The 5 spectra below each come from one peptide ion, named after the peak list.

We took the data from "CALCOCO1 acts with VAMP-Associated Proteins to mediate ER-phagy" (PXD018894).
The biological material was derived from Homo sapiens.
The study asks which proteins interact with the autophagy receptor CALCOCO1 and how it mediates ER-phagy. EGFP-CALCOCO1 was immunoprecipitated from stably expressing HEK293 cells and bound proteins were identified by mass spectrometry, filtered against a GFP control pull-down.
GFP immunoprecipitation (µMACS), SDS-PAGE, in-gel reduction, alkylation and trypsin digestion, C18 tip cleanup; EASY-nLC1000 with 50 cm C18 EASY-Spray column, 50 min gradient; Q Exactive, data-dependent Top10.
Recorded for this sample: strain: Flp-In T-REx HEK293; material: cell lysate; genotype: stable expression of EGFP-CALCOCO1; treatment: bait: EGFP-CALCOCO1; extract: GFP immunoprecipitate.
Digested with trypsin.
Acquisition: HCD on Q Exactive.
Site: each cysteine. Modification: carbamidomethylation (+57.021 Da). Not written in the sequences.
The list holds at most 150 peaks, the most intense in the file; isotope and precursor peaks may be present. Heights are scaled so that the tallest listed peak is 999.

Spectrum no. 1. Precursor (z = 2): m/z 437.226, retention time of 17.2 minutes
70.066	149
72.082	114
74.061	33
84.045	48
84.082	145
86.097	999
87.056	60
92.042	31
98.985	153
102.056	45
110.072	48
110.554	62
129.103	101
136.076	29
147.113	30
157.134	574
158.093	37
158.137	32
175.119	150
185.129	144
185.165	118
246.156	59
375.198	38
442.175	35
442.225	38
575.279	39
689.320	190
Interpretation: ALNAEEAR
Probability: 99%
Also possible: n/a
Mods: none; Calculated monoisotopic mass: 872.4352 Da; Explained intensity: 69%; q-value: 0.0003; Source protein: Pre-mRNA-splicing factor SLU7 (SLU7, O95391); Taxon: Homo sapiens; Order not fixed by the main ion series: A1-L2, A4-E5
Peak annotations: 84.045 -> immonium E-18 | 86.097 -> immonium L/I | 87.056 -> immonium N | 102.056 -> immonium E | 157.134 -> a2 | 158.093 -> y1-17 | 158.137 -> a2+i | 175.119 -> y1 | 185.129 -> b2 | 246.156 -> y2 | 375.198 -> y3 | 575.279 -> y5 | 689.320 -> y6

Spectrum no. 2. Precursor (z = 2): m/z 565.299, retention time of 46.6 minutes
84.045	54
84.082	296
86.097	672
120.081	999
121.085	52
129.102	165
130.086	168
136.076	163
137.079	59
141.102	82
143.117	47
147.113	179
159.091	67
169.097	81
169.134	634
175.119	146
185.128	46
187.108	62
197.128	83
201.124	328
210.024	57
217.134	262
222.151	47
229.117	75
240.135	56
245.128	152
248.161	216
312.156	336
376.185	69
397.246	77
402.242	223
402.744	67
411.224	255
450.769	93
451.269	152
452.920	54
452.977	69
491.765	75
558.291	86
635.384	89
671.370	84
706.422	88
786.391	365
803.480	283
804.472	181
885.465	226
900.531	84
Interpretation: FPVDIFYTK
Probability: 99%
Also possible: n/a
Mods: none; Calculated monoisotopic mass: 1128.5855 Da; Explained intensity: 72%; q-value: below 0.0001; Source protein: Pre-mRNA-splicing factor ATP-dependent RNA helicase DHX16 (DHX16, O60231); Taxon: Homo sapiens; Order not fixed by the main ion series: none
Peak annotations: 84.082 -> immonium K-17 | 86.097 -> immonium L/I | 120.081 -> immonium F | 121.085 -> immonium F+i | 129.102 -> y1-18 | 130.086 -> y1-17 | 136.076 -> immonium Y | 147.113 -> y1 | 169.134 -> int PV-28 | 197.128 -> int PV | 201.124 -> int DI-28 | 217.134 -> a2 | 229.117 -> int DI | 245.128 -> b2 | 248.161 -> y2 | 312.156 -> int PVD | 376.185 -> int DIF | 411.224 -> y3 | 491.765 -> y8^2 | 558.291 -> y4 | 671.370 -> y5 | 786.391 -> y6 | 885.465 -> y7

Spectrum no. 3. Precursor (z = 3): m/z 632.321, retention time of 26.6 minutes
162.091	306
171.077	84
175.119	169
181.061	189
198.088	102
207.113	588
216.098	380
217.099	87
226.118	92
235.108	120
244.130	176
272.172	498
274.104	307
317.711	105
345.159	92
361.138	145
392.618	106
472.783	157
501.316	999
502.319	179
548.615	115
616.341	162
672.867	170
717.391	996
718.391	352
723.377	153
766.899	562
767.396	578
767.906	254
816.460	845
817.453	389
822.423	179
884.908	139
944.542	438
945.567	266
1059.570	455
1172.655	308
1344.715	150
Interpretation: FSQSTGDIDKVTDTKPR
Probability: 99%
Also possible: n/a
Mods: none; Calculated monoisotopic mass: 1893.9432 Da; Explained intensity: 82%; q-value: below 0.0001; Source protein: Transcription initiation factor TFIID subunit 1 (TAF1, P21675); Taxon: Homo sapiens; Order not fixed by the main ion series: F1-S2, G6-D7, T14-K15
Peak annotations: 175.119 -> y1 | 198.088 -> int SQ-18 | 207.113 -> a2 | 216.098 -> int SQ | 217.099 -> int SQ+i | 235.108 -> b2 | 244.130 -> int DK | 272.172 -> y2 | 274.104 -> int TGD | 345.159 -> b3-18 | 361.138 -> int STGD | 472.783 -> y8^2 | 501.316 -> y4 | 502.319 -> y4+i | 616.341 -> y5 | 672.867 -> y12^2 | 717.391 -> y6 | 718.391 -> y6+i | 723.377 -> y13^2 | 766.899 -> y14^2 | 767.396 -> y14^2+i | 816.460 -> y7 | 822.423 -> y15-17^2 | 944.542 -> y8 | 1059.570 -> y9 | 1172.655 -> y10 | 1344.715 -> y12

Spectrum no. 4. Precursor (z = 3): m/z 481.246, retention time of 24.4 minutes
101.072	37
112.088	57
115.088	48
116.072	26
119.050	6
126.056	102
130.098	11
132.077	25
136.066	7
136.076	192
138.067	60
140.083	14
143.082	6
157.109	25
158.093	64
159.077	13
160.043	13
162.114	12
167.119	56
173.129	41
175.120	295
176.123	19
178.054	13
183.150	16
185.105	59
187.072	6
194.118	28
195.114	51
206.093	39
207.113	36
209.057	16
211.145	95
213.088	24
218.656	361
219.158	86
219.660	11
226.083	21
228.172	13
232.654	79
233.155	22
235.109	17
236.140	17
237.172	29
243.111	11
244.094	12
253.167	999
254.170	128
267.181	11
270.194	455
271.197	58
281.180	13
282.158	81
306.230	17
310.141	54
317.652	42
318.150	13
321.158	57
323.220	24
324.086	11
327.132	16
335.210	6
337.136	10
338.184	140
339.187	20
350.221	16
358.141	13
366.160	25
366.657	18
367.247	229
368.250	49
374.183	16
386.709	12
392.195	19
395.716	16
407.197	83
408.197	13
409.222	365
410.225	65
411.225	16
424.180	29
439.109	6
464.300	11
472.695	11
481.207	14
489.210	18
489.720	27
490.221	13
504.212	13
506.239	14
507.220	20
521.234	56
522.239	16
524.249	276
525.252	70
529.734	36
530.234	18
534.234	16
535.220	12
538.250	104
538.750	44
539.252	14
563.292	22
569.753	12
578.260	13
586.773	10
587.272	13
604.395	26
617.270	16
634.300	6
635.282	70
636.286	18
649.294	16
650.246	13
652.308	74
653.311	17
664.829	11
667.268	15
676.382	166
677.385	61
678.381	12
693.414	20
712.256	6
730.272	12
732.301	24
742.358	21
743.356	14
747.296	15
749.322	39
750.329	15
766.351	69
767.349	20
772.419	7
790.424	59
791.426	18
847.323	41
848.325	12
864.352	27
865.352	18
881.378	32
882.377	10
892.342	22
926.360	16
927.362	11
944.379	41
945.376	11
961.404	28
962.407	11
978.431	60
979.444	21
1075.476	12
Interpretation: LRPPPDNQDAYR
Probability: 99%
Also possible: n/a
Mods: none; Calculated monoisotopic mass: 1440.7110 Da; Explained intensity: 74%; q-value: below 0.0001; Source protein: Transcription initiation factor TFIID subunit 6 (TAF6, P49848); Taxon: Homo sapiens; Order not fixed by the main ion series: none
Peak annotations: 101.072 -> immonium Q | 112.088 -> immonium R-17 | 136.076 -> immonium Y | 157.109 -> y1-18 | 158.093 -> y1-17 | 159.077 -> int DA-28 | 167.119 -> int PP-28 | 175.120 -> y1 | 176.123 -> y1+i | 187.072 -> int DA | 195.114 -> int PP | 207.113 -> int AY-28 | 213.088 -> int PD | 232.654 -> b4^2 | 233.155 -> b4^2+i | 235.109 -> int AY | 243.111 -> int NQ | 244.094 -> int QD | 253.167 -> b2-17 | 254.170 -> b2-17+i | 270.194 -> b2 | 271.197 -> b2+i | 281.180 -> b5^2 | 310.141 -> int PPD | 317.652 -> y5-18^2 | 321.158 -> y2-17 | 327.132 -> int PDN | 338.184 -> y2 | 339.187 -> y2+i | 350.221 -> b3-17 | 358.141 -> int DNQ | 367.247 -> b3 | 368.250 -> b3+i | 386.709 -> b7-18^2 | 392.195 -> y3-17 | 395.716 -> b7^2 | 407.197 -> int PPPD | 408.197 -> int PPPD+i | 409.222 -> y3 | 410.225 -> y3+i | 411.225 -> y3+2i | 464.300 -> b4 | 489.720 -> y8^2 | 490.221 -> y8^2+i | 506.239 -> y4-18 | 507.220 -> y4-17 | 521.234 -> int PPPDN | 522.239 -> int PPPDN+i | 524.249 -> y4 | 525.252 -> y4+i | 529.734 -> y9-17^2 | 530.234 -> y9-17^2+i | 538.250 -> y9^2 | 538.750 -> y9^2+i | 539.252 -> y9^2+2i | 578.260 -> y10-17^2 | 586.773 -> y10^2 | 587.272 -> y10^2+i | 635.282 -> y5-17 | 636.286 -> y5-17+i | 649.294 -> int PPPDNQ | 652.308 -> y5 | 653.311 -> y5+i | 664.829 -> y11^2 | 667.268 -> int PPDNQD | 676.382 -> b6 | 677.385 -> b6+i | 749.322 -> y6-17 | 750.329 -> y6-17+i | 766.351 -> y6 | 767.349 -> y6+i | 772.419 -> b7-18 | 790.424 -> b7 | 791.426 -> b7+i | 864.352 -> y7-17 | 865.352 -> y7-17+i | 881.378 -> y7 | 882.377 -> y7+i | 961.404 -> y8-17 | 962.407 -> y8-17+i | 978.431 -> y8

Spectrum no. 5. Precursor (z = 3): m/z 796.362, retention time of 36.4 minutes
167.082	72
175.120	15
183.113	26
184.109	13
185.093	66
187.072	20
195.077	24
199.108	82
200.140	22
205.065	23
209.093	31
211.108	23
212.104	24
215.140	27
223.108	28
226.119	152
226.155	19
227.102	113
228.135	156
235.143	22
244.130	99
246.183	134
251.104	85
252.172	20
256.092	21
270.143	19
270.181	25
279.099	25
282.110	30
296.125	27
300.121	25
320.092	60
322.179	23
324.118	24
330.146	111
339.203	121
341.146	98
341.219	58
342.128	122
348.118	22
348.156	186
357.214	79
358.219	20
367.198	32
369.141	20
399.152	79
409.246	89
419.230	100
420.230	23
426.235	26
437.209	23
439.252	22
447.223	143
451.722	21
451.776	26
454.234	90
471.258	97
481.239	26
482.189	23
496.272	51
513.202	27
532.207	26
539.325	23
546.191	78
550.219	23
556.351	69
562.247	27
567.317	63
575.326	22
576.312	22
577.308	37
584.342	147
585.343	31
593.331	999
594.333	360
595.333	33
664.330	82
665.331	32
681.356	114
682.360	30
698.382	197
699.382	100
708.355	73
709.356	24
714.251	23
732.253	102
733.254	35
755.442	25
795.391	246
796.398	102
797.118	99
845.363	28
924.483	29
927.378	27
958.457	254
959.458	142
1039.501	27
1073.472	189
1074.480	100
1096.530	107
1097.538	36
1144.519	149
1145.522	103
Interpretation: DKLNINPEDGM[Oxidation]ADYSDPSYVK
Probability: 99%
Also possible: n/a
Mods: oxidation on M11; Calculated monoisotopic mass: 2386.0635 Da; Explained intensity: 78%; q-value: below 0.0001; Source protein: Cell division cycle 5-like protein (CDC5L, Q99459); Taxon: Homo sapiens; Order not fixed by the main ion series: D1-K2, P7-E8, Y14-S15, V20-K21
Peak annotations: 167.082 -> int PS-18 | 184.109 -> int NP-28 | 185.093 -> int PS | 187.072 -> int AD | 200.140 -> int LN-28 | 205.065 -> int GM[Oxidation] | 212.104 -> int NP | 223.108 -> int YS-28 | 226.119 -> b2-18 | 227.102 -> b2-17 | 228.135 -> int LN | 244.130 -> b2 | 246.183 -> y2 | 251.104 -> int YS | 279.099 -> int DY | 282.110 -> int SDP-18 | 300.121 -> int SDP | 320.092 -> int DGM[Oxidation] | 324.118 -> int PED-18 | 330.146 -> int PSY-18 | 339.203 -> b3-18 | 341.146 -> int NPE | 341.219 -> int LNI | 342.128 -> int PED | 348.156 -> int PSY | 357.214 -> b3 | 358.219 -> b3+i | 399.152 -> int PEDG | 409.246 -> y3 | 447.223 -> int PSYV | 454.234 -> b4-17 | 471.258 -> b4 | 496.272 -> y4 | 546.191 -> int PEDGM[Oxidation] | 556.351 -> a5 | 567.317 -> b5-17 | 575.326 -> y5-18 | 576.312 -> y5-17 | 584.342 -> b5 | 585.343 -> b5+i | 593.331 -> y5 | 594.333 -> y5+i | 595.333 -> y5+2i | 681.356 -> b6-17 | 682.360 -> b6-17+i | 698.382 -> b6 | 699.382 -> b6+i | 708.355 -> y6 | 709.356 -> y6+i | 845.363 -> y15^2 | 924.483 -> b8 | 958.457 -> y8 | 959.458 -> y8+i | 1039.501 -> b9 | 1073.472 -> y9 | 1074.480 -> y9+i | 1096.530 -> b10 | 1097.538 -> b10+i | 1144.519 -> y10 | 1145.522 -> y10+i